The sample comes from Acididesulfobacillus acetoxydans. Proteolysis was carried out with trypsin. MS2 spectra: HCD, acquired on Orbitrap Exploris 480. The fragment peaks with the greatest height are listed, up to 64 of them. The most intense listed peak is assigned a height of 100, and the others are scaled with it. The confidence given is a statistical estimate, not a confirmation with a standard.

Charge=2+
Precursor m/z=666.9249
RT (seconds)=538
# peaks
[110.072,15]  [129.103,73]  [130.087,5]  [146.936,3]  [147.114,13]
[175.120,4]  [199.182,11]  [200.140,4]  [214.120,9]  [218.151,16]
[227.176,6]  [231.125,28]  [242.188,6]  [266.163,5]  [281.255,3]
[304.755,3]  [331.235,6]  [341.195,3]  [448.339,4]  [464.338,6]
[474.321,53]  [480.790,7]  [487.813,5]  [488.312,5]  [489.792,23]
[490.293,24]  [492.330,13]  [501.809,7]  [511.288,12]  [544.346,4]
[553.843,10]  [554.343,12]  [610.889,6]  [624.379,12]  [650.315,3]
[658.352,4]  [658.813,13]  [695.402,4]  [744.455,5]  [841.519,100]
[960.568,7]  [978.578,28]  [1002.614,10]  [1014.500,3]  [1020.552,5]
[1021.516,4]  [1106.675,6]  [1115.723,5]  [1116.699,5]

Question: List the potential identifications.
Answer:
1) ILKHPVSQVIAK (99%)

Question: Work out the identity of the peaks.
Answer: immonium H (110.072) | y1-H2O (129.103) | y1-NH3 (130.087) | y1 (147.114) | a2 (199.182) | y2-H2O (200.140) | y2 (218.151) | b2 (227.176) | int. LK (242.188) | int. KH (266.163) | y3 (331.235) | a4 (464.338) | b4-H2O (474.321) | y9-H2O 2+ (480.790) | y9 2+ (489.792) | y9 2+ M+1 (490.293) | b4 (492.330) | b9 2+ (501.809) | int. PVSQV (511.288) | y10 2+ (553.843) | y10 2+ M+1 (554.343) | y7 (744.455) | y8 (841.519) | y9-H2O (960.568) | y9 (978.578) | b9 (1002.614) | y10 (1106.675)

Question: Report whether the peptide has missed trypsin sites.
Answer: Yes, 1; the enzyme did not cut after K3.

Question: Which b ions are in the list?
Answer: b2, b4 and b9.

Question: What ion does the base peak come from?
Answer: Ion y8 is the peak at m/z 841.519: the last 8 residues (PVSQVIAK), charge 1+.